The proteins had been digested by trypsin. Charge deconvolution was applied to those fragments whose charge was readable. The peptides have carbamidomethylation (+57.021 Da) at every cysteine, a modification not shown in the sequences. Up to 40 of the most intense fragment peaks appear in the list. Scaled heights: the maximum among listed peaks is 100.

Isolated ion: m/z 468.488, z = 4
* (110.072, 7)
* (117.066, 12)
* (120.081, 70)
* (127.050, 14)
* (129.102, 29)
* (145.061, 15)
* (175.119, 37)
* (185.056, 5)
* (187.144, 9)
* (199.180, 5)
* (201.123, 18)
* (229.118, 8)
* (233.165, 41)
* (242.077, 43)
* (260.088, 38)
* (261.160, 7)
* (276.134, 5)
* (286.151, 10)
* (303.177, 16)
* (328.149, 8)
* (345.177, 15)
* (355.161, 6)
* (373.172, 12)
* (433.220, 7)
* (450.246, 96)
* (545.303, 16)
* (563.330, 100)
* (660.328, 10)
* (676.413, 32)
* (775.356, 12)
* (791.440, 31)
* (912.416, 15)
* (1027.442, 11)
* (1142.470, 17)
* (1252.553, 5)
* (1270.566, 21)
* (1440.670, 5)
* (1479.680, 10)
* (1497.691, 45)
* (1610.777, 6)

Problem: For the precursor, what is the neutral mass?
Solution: It is 1869.923 Da, since (m/z − 1.00728) × 4 gives that value.

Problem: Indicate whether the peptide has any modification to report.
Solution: Modifications to report: none.

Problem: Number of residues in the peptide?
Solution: Length: 16 residues.

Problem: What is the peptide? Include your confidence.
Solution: LFIGGIKDDHDDEQLR
Estimated probability: 95%

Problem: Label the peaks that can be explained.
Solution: {"y(1) +R": 175.119, "y(4) +EQL": 545.303, "y(5) +D": 660.328, "y(6) +D": 775.356, "y(7) +H": 912.416, "y(8) +D": 1027.442, "y(9) +D": 1142.470, "y(10) +K": 1270.566, "y(12) +GI": 1440.670, "y(13) +G": 1497.691, "y(14) +I": 1610.777, "b(2) +LF": 261.160, "y(10)-H2O": 1252.553, "y(13)-H2O": 1479.680, "a(2)": 233.165, "Imm-H": 110.072, "Imm-F": 120.081}

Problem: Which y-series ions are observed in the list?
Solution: y1, y4, y5, y6, y7, y8, y9, y10, y12, y13 and y14.

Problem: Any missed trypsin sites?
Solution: Cleavage was missed after K7, for a total of 1.

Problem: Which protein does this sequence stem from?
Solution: Heterogeneous nuclear ribonucleoprotein A1, A2/B1 homolog (LOC118269926, A0A2H1VBA5, Spodoptera frugiperda), residues 112 to 127 (other genes whose proteins hold it: 1).

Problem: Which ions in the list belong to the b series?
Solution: b2.